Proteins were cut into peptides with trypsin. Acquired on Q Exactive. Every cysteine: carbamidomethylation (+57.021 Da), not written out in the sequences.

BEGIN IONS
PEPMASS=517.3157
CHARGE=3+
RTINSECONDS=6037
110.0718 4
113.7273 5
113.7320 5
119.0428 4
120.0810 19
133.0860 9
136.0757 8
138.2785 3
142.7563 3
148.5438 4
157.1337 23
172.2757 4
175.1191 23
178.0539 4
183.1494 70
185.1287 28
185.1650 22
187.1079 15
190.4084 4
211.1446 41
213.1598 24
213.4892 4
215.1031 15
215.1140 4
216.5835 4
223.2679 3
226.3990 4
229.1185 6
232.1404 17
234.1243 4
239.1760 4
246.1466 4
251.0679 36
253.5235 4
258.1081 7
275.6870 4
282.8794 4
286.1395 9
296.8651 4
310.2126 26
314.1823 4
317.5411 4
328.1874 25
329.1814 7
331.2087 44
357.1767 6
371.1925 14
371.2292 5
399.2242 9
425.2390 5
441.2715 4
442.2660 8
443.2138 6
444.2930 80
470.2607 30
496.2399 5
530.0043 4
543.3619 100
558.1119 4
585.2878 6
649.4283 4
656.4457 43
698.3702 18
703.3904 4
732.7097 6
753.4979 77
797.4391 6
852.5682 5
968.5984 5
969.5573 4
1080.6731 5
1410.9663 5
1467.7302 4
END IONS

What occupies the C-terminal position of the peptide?
R (arginine).

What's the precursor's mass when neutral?
In daltons, 1548.925, from (m/z − 1.00728) × 3.

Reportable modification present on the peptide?
No, none to report.

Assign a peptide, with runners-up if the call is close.
1. LAADVLDVPLVIVGR | 0.99

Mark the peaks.
  157.1337 a2+
  175.1191 y1+
  183.1494 internal-PL-CO
  185.1287 b2+
  185.1650 internal-VL-CO
  187.1079 internal-DV-CO
  211.1446 internal-PL
  213.1598 internal-VL
  215.1031 internal-DV
  215.1140 y2-NH3+
  229.1185 internal-LD
  232.1404 y2+
  258.1081 internal-AAD
  286.1395 internal-ADV
  310.2126 internal-VPL
  314.1823 y3-NH3+
  328.1874 internal-DVL
  331.2087 y3+
  357.1767 internal-AADV
  371.1925 b4+
  399.2242 internal-ADVL
  425.2390 internal-LDVP
  442.2660 a5+
  443.2138 internal-DVLD
  444.2930 y4+
  470.2607 b5+
  543.3619 y5+
  656.4457 y6+
  698.3702 b7+
  753.4979 y7+
  797.4391 b8+
  852.5682 y8+
  1080.6731 y10+

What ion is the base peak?
At m/z 543.3619: y5+, corresponding to the last 5 residues (VIVGR), charge 1+.